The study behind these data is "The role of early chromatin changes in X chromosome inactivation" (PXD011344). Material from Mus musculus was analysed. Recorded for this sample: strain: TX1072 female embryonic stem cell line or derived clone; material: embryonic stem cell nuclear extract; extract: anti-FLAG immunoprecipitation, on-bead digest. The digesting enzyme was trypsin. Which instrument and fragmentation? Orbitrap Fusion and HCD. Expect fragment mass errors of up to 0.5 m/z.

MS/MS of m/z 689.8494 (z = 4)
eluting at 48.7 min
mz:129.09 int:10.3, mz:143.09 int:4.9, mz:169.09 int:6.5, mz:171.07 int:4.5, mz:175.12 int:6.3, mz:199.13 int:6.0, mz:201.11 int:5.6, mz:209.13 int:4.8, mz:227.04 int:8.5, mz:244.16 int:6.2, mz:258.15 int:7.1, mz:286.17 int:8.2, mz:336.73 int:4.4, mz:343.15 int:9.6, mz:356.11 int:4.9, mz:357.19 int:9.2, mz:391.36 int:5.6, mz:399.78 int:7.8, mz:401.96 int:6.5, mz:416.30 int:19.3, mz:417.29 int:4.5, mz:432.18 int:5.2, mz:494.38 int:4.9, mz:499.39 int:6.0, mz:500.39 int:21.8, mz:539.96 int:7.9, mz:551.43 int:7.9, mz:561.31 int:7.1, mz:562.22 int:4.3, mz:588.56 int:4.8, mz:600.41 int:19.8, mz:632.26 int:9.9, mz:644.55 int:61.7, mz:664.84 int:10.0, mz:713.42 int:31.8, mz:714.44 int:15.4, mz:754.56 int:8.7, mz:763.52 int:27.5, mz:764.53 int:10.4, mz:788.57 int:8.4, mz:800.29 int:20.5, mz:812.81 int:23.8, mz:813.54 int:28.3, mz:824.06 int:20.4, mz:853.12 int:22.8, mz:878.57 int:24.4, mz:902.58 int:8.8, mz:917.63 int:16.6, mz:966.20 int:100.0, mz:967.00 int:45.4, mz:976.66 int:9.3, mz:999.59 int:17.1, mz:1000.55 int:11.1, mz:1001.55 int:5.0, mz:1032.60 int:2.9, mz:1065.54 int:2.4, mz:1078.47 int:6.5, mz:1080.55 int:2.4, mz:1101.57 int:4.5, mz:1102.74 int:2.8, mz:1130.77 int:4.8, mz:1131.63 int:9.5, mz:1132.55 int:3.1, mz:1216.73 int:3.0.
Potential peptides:
- VDKEQLLPEEEDDDLKEVTDLRK	99%
Modifications: none | Explained intensity: 43% | Source protein: Leucine-rich repeat and calponin homology domain-containing protein 2 (Lrch2, Q3UMG5) | Location: 461-483 | Species: Mus musculus | Precursor neutral mass: 2755.368 Da
Peak identities: y1-18 129.09, y2-17 286.17, b3 343.15, b6^2 357.19, y3 416.30, y3 M+1 417.29, y9^2 551.43, b5 600.41, y5 632.26, y16^3 644.55, b6 or b12^2 713.42, y13^2 788.57, y14^2 853.12, y15^2 917.63, y16^2 966.20, y9 1101.57, y9 M+1 1102.74, y10 1216.73